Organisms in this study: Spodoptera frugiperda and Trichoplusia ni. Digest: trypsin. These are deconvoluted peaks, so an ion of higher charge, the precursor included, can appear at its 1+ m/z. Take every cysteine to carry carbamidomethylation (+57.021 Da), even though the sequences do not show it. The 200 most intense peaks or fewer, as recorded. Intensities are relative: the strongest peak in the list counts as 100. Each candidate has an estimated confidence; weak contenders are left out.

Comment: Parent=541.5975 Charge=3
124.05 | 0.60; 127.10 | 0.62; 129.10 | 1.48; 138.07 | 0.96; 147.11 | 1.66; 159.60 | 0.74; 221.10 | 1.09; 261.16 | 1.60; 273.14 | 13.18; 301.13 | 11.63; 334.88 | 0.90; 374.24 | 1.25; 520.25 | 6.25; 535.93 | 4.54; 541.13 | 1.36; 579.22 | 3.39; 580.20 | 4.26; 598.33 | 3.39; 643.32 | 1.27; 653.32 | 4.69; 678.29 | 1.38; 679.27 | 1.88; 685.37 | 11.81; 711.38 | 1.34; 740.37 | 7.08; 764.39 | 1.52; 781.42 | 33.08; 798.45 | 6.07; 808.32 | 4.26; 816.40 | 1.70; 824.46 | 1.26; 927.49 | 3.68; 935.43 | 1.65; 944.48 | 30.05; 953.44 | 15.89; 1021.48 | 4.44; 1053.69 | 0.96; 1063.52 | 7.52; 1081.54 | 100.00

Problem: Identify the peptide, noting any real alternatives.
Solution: QHSDEVELSSHLNK [99%]

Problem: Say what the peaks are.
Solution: y1-H2O 129.10, y1 147.11, y2 261.16, y3 374.24, precursor-NH3+++ 535.93, b5-H2O 579.22, b5-NH3 580.20, y5 598.33, b6-H2O 678.29, b6-NH3 679.27, y6 685.37, y7-NH3 781.42, y7 798.45, b7-NH3 808.32, y8 927.49

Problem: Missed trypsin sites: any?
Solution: None present.

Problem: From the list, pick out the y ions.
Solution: y1, y2, y3, y5, y6, y7 and y8.